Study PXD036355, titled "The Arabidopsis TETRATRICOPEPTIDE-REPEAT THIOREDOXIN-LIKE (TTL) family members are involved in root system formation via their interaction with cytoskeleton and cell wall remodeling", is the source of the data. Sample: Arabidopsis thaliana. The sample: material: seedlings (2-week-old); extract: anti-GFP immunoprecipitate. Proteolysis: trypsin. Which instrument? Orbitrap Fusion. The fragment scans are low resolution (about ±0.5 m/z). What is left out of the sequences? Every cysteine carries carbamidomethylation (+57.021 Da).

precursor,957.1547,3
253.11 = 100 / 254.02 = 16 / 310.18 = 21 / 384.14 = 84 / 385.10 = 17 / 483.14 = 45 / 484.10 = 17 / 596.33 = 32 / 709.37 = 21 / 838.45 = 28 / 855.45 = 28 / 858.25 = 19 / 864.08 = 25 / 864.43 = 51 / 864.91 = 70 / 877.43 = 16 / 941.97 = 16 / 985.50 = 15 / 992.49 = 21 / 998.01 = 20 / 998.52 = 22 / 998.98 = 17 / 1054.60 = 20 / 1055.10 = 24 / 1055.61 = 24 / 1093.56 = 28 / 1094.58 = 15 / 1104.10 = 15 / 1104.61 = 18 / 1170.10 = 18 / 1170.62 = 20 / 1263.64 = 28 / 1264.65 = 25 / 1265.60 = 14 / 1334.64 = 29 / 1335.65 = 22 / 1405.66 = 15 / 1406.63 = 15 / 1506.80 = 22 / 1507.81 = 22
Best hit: YNPATWMLEASSLAAELKLSVDFAEL
Confidence in the match: low, 60%
Measured neutral mass: 2868.442 Da
Annotated peaks:
1263.64 y11
1334.64 y12
1405.66 y13
864.43 b7
1335.65 y12 isotope
1406.63 y13 isotope